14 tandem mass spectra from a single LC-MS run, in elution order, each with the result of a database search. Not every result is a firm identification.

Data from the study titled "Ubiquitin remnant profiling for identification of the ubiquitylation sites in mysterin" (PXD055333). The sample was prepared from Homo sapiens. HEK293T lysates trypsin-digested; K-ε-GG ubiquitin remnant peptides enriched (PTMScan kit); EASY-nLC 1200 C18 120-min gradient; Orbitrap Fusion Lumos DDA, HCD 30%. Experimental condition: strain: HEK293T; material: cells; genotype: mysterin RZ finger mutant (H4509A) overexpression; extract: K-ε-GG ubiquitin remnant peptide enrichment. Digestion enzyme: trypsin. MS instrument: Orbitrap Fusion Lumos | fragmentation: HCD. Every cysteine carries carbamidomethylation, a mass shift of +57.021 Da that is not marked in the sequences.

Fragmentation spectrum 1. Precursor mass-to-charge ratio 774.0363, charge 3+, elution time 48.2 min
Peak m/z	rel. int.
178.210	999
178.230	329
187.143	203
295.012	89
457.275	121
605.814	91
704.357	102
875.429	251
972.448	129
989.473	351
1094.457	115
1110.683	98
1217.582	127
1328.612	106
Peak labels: 875.429 (y8) | 989.473 (y9 +N) | 1217.582 (y11 +DL) | 457.275 (b3 +TLK(gg)) | 972.448 (y9-NH3) | 1328.612 (y12-NH3) | 187.143 (a2)
Proposed sequence: TLK(gg)SQGDMQDLNGNNQSVTR 90%
Matched intensity: 41%; Protein: Signal transducer and activator of transcription 3 (STAT3, P40763); Residues: 178-197

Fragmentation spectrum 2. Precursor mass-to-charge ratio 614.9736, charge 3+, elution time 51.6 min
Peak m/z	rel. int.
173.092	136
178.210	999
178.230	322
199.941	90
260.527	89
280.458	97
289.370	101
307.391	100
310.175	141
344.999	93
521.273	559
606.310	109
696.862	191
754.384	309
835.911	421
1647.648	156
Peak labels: 310.175 (y2 +YK) | 521.273 (y4 +PN) | 696.862 (y10²⁺) | 754.384 (y11²⁺ +D) | 835.911 (y12²⁺ +Y) | 173.092 (b2 +AT)
Proposed sequence: ATYDK(gg)LCKEVPNYK 65% or ATYDKLCK(gg)EVPNYK 25%
These differ only in where the modification sits.
Protein: Small ribosomal subunit protein eS25 (RPS25, P62851); Residues: 53-66

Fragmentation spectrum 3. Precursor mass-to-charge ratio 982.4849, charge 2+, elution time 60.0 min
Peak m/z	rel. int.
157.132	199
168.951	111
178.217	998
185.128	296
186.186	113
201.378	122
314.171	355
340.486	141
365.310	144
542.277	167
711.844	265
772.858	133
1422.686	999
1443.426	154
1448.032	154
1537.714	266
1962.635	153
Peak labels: 1422.686 (y11) | 711.844 (y11²⁺) | 1537.714 (y12 +D) | 185.128 (b2 +AL) | 314.171 (b3 +E) | 542.277 (b5 +LD) | 157.132 (a2)
Proposed sequence: ALELDPDNETYK(gg)SNLK 75% or ALELDPDNETYKSNLK(gg) 10%
These differ only in where the modification sits.
Protein: Small glutamine-rich tetratricopeptide repeat-containing protein alpha (SGTA, O43765); Residues: 185-200

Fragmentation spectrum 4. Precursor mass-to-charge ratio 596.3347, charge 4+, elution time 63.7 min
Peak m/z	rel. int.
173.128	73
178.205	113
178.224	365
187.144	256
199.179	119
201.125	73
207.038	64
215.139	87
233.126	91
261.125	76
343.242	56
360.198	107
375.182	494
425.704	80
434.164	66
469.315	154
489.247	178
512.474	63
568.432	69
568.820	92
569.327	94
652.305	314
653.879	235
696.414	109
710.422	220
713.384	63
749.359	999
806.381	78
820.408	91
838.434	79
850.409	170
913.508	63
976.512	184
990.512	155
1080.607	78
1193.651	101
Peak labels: 360.198 (y3 +GQR) | 489.247 (y4 +E) | 652.305 (y5 +Y) | 749.359 (y6 +P) | 375.182 (y6²⁺) | 850.409 (y7 +T) | 425.704 (y7²⁺) | 469.315 (b3 +LLK(gg)) | 568.820 (b10²⁺) | 653.879 (b12²⁺ +IG) | 710.422 (b13²⁺ +I) | 199.179 (a2) | 187.144 (int. IT-CO) | 215.139 (int. IT) | 261.125 (int. PY) | 569.327 (b10²⁺ isotope)
Proposed sequence: LLK(gg)AGAKPDQIGIITPYEGQR 85% or LLKAGAK(gg)PDQIGIITPYEGQR 5%
These differ only in where the modification sits.
Matched intensity: 64%; Protein: Regulator of nonsense transcripts 1 (UPF1, Q92900); Residues: 791-811

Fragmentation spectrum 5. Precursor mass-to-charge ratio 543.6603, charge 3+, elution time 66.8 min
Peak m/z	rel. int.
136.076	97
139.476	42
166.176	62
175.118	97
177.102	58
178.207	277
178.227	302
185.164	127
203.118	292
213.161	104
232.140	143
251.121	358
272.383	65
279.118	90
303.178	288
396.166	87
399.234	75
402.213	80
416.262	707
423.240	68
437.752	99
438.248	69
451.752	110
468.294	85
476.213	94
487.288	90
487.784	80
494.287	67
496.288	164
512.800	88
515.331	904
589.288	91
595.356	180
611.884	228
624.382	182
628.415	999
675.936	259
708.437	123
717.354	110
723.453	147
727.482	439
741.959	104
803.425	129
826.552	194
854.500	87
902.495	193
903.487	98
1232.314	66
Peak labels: 175.118 (y1 +R) | 232.140 (y2 +G) | 303.178 (y3 +A) | 416.262 (y4 +L) | 515.331 (y5 +V) | 628.415 (y6 +L) | 727.482 (y7 +V) | 826.552 (y8 +V) | 611.884 (y11²⁺ +PGK(gg)) | 675.936 (y12²⁺ +K) | 279.118 (b2 +FM) | 803.425 (b6) | 402.213 (b6²⁺) | 902.495 (b7 +V) | 451.752 (b7²⁺) | 399.234 (y4-NH3) | 251.121 (a2) | 185.164 (int. VL-CO) | 213.161 (int. VL) | 496.288 (int. PGK(gg)V) | 595.356 (int. PGK(gg)VV) | 708.437 (int. PGK(gg)VVL)
Proposed sequence: FMKPGK(gg)VVLVLAGR 99%
Matched intensity: 67%; Protein: Large ribosomal subunit protein eL27 (RPL27, P61353); Residues: 4-17

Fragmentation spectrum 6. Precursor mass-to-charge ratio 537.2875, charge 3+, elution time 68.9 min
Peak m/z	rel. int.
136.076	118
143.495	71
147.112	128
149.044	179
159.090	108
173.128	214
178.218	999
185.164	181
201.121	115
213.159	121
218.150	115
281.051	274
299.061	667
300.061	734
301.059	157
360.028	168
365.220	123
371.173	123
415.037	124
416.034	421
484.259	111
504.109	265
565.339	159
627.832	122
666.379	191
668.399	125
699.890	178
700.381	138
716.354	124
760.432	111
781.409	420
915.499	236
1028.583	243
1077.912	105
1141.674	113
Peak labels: 147.112 (y1 +K) | 218.150 (y2 +A) | 365.220 (y3 +F) | 565.339 (y5 +SL) | 666.379 (y6 +T) | 781.409 (y7 +D) | 716.354 (b6) | 201.121 (y2-NH3)
Proposed sequence: GK(gg)SLESLDTSLFAK 99%
Matched intensity: 18%; Protein: Splicing factor 3A subunit 3 (SF3A3, Q12874); Residues: 290-303

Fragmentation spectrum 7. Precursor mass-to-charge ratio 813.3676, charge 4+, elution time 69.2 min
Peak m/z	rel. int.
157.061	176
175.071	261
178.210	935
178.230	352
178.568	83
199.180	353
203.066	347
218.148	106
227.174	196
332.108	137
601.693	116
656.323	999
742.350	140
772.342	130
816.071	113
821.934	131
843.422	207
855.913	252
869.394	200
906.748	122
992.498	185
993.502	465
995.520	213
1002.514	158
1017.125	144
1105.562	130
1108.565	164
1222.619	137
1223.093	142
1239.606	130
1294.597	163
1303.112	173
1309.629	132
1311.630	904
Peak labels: 742.350 (y5) | 1311.630 (y9) | 656.323 (y9²⁺) | 855.913 (y13²⁺) | 203.066 (b2 +SD) | 1294.597 (y9-NH3) | 175.071 (a2) | 332.108 (int. DSE)
Proposed sequence: SDSEDICLFTKDEPNSTPEK(gg)TEQFYR 60%

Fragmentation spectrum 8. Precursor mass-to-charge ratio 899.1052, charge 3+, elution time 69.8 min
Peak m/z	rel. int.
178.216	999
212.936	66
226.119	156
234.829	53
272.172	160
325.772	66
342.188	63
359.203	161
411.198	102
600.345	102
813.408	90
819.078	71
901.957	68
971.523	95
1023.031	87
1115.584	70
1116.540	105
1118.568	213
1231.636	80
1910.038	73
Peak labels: 272.172 (y2 +PR) | 359.203 (y3 +S) | 600.345 (y5 +QL) | 971.523 (y7 +EK(gg)) | 1118.568 (y8 +M(ox)) | 1231.636 (y9 +I) | 901.957 (y14²⁺) | 1023.031 (y16²⁺ +EI) | 819.078 (y20³⁺) | 411.198 (int. PQGQ)
Proposed sequence: (pyro)-QEPQGQEIQSENLIM(ox)EK(gg)QLSPR 90%
Matched intensity: 40%; Protein: Angiomotin (AMOT, Q4VCS5); Residues: 78-99

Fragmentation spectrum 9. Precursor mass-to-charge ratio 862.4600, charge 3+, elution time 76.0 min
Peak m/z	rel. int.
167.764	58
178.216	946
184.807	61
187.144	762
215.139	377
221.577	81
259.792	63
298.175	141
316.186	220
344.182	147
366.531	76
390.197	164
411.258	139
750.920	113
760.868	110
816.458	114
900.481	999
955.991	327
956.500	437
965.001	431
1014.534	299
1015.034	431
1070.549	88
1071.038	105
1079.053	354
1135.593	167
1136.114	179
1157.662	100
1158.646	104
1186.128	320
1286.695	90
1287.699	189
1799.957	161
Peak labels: 390.197 (y3 +QDK) | 816.458 (y6 +AK(gg)I) | 1157.662 (y9 +NVK) | 1286.695 (y10 +E) | 750.920 (y12²⁺ +TI) | 1799.957 (y15 +PSD) | 900.481 (y15²⁺) | 965.001 (y16²⁺ +E) | 1014.534 (y17²⁺ +V) | 1079.053 (y18²⁺ +E) | 1135.593 (y19²⁺ +L) | 1186.128 (y20²⁺ +T) | 215.139 (b2 +TI) | 316.186 (b3 +T) | 955.991 (y16-H2O²⁺) | 1070.549 (y18-NH3²⁺) | 298.175 (b3-H2O) | 411.258 (b4-H2O) | 187.144 (a2) | 344.182 (int. TLE) | 956.500 (y16-H2O²⁺ isotope) | 1015.034 (y17²⁺ isotope)
Proposed sequence: TITLEVEPSDTIENVKAK(gg)IQDK 95% or TITLEVEPSDTIENVK(gg)AKIQDK 5%
These differ only in where the modification sits.
Matched intensity: 76%

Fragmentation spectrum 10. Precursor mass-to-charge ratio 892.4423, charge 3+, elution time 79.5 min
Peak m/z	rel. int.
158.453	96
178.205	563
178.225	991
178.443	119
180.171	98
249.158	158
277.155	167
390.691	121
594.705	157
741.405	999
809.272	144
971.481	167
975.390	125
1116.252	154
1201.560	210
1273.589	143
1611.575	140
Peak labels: 741.405 (y7) | 971.481 (y17²⁺) | 277.155 (b2 +YL) | 249.158 (a2)
Proposed sequence: YLEGSIAPEDK(gg)GSCSLLPGPPFAR 60%

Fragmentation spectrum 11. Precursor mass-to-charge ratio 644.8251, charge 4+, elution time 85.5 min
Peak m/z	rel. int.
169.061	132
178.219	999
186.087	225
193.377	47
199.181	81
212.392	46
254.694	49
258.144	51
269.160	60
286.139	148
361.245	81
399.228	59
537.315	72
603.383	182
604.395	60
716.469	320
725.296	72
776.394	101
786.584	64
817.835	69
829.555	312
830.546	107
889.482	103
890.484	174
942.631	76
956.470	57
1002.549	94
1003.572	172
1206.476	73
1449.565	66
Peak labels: 361.245 (y3 +TLK) | 603.383 (y4 +K(gg)) | 716.469 (y5 +L) | 829.555 (y6 +I) | 942.631 (y7 +L) | 186.087 (b2 +GQ) | 817.835 (b14²⁺) | 169.061 (b2-NH3)
Proposed sequence: GQFNFDHPDAFDNELILK(gg)TLK 90%
Matched intensity: 34%; Protein: Uridine-cytidine kinase 2 (UCK2, Q9BZX2); Residues: 79-99

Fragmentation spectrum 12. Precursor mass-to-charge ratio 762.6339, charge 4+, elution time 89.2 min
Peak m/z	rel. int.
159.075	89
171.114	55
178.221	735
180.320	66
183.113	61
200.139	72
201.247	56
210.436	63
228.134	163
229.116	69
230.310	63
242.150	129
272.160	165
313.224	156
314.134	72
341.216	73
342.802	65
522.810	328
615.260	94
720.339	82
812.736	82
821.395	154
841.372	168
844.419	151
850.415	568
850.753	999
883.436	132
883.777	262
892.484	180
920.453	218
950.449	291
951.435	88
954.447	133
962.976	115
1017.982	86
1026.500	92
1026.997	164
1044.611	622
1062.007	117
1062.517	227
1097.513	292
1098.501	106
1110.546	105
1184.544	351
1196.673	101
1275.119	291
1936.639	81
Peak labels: 892.484 (y8) | 1110.546 (y10 +SM) | 1026.500 (y17²⁺) | 1062.007 (y18²⁺ +A) | 1275.119 (y22²⁺) | 850.415 (y22³⁺) | 883.436 (y23³⁺ +V) | 159.075 (b2 +SA) | 272.160 (b3 +I) | 200.139 (y2-H2O) | 1017.982 (y17-NH3²⁺) | 314.134 (int. PTD) | 341.216 (int. IQV) | 850.753 (y22³⁺ isotope) | 883.777 (y23³⁺ isotope) | 1026.997 (y17²⁺ isotope) | 1062.517 (y18²⁺ isotope)
Proposed sequence: SAIQVPTDLAQK(gg)FADTHSMPLFETSAK 85%
Matched intensity: 42%; Protein: Ras-related protein Rab-33B (RAB33B, Q9H082); Residues: 154-180

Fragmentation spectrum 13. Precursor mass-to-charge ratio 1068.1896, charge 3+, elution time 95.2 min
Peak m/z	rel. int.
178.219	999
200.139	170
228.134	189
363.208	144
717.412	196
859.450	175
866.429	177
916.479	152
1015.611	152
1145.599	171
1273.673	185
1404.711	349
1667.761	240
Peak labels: 717.412 (y7) | 1273.673 (y12) | 1404.711 (y13 +M) | 859.450 (y15²⁺ +AK(gg)) | 228.134 (b2 +NL) | 200.139 (a2)
Proposed sequence: NLTEDNSQNQDLIAK(gg)MEEQGLADASLLK 60%

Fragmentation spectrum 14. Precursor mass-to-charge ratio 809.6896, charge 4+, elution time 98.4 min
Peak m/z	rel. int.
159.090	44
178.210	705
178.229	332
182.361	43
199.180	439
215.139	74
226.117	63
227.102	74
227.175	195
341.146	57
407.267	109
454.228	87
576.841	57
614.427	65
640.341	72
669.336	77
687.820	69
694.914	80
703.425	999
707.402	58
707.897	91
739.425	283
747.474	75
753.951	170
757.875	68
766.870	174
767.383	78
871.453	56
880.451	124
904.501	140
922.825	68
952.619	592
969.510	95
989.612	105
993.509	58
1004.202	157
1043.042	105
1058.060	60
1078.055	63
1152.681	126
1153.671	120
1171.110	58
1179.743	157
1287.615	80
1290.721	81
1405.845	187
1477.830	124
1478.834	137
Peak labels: 407.267 (y3 +FLK) | 747.474 (y6 +NLL) | 989.612 (y7 +K(gg)) | 1152.681 (y8 +Y) | 576.841 (y8²⁺) | 1477.830 (y11 +PEV) | 739.425 (y11²⁺) | 227.175 (b2 +LL) | 199.180 (a2) | 1478.834 (y11 isotope)
Proposed sequence: LLGTSADVDIHHLASLDPEVYK(gg)NLLFLK 60%
Apparently also in the isolation window: ITPENLPQILLQLK/2 at m/z 810.49, with 215.139 (b2) | 614.427 (y5) | 952.619 (y8) | 1179.743 (y10) | 1405.845 (y12)